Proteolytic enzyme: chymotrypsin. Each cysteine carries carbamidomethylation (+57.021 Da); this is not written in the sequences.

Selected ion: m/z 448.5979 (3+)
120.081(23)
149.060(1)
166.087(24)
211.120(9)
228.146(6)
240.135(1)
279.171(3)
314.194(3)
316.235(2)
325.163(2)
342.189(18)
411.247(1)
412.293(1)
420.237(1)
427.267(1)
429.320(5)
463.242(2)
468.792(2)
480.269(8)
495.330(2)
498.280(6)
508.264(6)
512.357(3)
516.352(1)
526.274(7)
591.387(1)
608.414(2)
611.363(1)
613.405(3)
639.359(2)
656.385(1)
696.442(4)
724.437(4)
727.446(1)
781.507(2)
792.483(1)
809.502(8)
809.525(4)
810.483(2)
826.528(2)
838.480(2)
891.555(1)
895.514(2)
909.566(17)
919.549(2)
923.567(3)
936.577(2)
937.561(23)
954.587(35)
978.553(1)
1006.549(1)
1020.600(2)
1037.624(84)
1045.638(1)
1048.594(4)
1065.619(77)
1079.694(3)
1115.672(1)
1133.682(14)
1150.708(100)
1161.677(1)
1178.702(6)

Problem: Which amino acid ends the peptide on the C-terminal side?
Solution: Phenylalanine, i.e. F.

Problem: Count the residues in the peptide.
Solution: Residues: 11.

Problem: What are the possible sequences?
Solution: ARNPSLK[Trimethyl]QQLF (90%)

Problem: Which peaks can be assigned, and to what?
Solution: {"166.087": "y1", "279.171": "y2", "228.146": "b2", "342.189": "b3", "526.274": "b5", "639.359": "b6", "809.502": "b7", "937.561": "b8", "1065.619": "b9", "1178.702": "b10", "211.120": "b2-NH3", "325.163": "b3-NH3", "508.264": "b5-H2O", "919.549": "b8-H2O", "1048.594": "b9-NH3", "1161.677": "b10-NH3", "314.194": "a3", "498.280": "a5", "611.363": "a6", "781.507": "a7", "909.566": "a8", "1037.624": "a9", "1150.708": "a10", "412.293": "internal LK[Trimethyl]Q", "427.267": "internal K[Trimethyl]QQ", "724.437": "internal PSLK[Trimethyl]QQ", "120.081": "imm. F"}

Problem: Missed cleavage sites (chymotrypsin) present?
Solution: 2 (after L6 and L10).

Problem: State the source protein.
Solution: ATP synthase c subunit (Y82E9BR.3, Q9BKS0), residues 78 to 88.

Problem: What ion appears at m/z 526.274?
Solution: At m/z 526.274 the ion is b5, which denotes the first 5 residues (ARNPS), charge 1+.